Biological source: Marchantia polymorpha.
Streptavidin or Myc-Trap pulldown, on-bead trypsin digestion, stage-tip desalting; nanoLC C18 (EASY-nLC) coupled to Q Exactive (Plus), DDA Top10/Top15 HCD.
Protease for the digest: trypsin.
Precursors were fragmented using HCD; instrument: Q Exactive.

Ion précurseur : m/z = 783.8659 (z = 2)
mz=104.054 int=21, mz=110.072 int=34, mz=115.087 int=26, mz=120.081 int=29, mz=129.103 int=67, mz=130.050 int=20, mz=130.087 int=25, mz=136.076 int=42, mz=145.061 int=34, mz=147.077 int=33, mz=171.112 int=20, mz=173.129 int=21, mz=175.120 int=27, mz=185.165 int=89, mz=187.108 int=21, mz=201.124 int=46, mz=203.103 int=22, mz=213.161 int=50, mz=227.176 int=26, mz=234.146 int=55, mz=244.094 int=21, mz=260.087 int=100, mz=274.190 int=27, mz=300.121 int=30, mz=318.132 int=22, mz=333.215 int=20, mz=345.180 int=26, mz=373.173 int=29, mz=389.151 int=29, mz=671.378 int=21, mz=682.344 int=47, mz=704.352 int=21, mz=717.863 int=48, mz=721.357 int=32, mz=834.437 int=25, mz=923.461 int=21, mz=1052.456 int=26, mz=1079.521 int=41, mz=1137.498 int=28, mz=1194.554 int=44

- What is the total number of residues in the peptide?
  15 residues.

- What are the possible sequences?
  SGDLDGSTIC[+57.0215]EVVSK
Chance of being right: 90%
Alternatives: n/a

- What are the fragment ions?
  260.09: b3 | 129.10: y1-H2O | 234.15: y2 | 1194.55: y11 | 1079.52: y10 | 145.06: b2 | 721.36: y6 | 373.17: b4 | 389.15: internal C[+57.0215]EV | 345.18: a4 | 834.44: y7 | 130.09: y1-NH3 | 333.22: y3